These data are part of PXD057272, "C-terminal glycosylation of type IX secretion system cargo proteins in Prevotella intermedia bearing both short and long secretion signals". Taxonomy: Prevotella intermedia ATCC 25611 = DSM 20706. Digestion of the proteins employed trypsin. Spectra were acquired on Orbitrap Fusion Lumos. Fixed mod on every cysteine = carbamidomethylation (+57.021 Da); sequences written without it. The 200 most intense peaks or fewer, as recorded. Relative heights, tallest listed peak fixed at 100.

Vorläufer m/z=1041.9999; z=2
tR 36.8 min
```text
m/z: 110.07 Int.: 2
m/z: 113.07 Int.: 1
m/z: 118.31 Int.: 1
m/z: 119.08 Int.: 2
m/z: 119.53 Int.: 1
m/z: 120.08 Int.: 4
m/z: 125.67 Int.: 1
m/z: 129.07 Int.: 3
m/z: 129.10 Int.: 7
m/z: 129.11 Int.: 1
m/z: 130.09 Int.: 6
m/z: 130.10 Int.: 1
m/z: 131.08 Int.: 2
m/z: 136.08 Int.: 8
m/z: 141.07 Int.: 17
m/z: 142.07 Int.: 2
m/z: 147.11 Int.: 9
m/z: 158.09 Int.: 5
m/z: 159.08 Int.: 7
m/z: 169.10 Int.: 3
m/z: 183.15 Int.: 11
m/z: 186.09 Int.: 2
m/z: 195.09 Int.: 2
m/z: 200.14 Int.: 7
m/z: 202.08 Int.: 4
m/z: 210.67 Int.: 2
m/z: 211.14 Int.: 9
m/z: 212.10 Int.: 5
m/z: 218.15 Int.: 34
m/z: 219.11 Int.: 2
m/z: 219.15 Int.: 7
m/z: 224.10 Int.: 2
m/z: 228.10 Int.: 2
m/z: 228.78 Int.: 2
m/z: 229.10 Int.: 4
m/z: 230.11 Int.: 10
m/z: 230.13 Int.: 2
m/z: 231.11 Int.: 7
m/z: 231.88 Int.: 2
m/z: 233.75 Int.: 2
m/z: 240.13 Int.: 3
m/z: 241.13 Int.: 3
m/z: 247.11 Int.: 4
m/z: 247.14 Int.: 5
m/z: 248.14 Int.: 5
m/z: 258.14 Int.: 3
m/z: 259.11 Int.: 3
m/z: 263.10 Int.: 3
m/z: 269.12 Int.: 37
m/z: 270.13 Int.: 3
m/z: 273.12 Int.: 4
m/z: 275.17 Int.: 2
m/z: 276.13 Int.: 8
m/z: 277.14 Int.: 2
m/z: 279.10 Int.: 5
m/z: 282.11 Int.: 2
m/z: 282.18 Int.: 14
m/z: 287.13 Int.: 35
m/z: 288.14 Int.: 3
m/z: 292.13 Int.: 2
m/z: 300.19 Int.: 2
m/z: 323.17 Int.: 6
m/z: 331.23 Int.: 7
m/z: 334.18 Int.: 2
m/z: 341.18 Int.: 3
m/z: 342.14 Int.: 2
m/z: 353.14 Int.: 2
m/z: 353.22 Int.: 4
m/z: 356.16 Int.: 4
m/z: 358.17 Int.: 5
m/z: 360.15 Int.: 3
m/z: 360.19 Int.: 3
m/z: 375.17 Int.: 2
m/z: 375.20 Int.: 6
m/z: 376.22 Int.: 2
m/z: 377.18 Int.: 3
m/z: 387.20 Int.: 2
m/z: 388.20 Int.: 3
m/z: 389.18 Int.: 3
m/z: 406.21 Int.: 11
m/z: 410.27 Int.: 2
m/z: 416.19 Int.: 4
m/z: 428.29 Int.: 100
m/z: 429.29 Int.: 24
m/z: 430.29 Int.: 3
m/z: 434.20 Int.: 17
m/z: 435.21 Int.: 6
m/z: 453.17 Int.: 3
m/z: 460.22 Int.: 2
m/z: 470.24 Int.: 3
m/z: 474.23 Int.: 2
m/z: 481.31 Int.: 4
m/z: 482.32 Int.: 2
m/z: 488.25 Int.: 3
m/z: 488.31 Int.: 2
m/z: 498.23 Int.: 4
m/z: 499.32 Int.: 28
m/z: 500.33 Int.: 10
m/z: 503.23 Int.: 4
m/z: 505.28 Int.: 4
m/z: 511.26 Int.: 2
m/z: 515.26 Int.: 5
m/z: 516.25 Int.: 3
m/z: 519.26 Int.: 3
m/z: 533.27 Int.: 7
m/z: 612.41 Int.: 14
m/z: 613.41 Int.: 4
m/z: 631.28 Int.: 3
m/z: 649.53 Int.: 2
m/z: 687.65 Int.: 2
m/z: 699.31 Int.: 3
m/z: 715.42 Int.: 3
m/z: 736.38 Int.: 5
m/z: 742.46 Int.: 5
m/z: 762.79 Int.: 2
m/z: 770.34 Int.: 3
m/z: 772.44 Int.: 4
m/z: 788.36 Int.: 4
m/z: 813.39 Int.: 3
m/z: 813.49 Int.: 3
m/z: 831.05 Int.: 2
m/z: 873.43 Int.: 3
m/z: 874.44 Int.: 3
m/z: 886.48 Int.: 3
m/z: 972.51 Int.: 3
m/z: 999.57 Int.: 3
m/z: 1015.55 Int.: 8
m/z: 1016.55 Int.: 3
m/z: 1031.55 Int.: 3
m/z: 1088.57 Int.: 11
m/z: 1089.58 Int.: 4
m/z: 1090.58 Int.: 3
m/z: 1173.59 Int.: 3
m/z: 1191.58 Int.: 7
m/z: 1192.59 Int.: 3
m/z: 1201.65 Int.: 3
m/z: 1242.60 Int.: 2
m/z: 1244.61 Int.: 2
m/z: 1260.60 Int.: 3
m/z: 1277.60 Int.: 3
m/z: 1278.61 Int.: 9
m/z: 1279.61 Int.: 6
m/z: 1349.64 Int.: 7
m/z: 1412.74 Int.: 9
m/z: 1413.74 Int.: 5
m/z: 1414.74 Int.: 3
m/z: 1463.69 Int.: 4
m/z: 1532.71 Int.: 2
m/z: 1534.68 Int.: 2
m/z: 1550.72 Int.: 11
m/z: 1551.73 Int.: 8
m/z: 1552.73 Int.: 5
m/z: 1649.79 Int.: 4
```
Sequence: TQFVSNASCTTNCLAPIAK (almost certain, 99%)
PTMs: only the fixed ones
Calculated mass: 2081.9874 Da
Explained intensity: 38%
Bonds covered: 11 of 18
Precursor neutral mass: 2081.985 Da
Specificity: one end was not made by the enzyme
Peaks accounted for:
120.08  imm(F)
129.10  y1-H2O
130.09  y1-NH3
130.10  y1-H2O iso1
147.11  y1
200.14  y2-H2O
212.10  b2-H2O
218.15  y2
230.11  b2
273.12  SNA internal
282.18  LAP internal
331.23  y3
334.18  FVS internal
353.22  APIA internal
360.15  b3-NH3
375.20  QFV internal
377.18  b3
410.27  y4-H2O
428.29  y4
429.29  y4 iso1
430.29  y4 iso2
499.32  y5
500.33  y5 iso1
612.41  y6
613.41  y6 iso1
772.44  y7
886.48  y8
1088.57  y10
1089.58  y10 iso1
1090.58  y10 iso2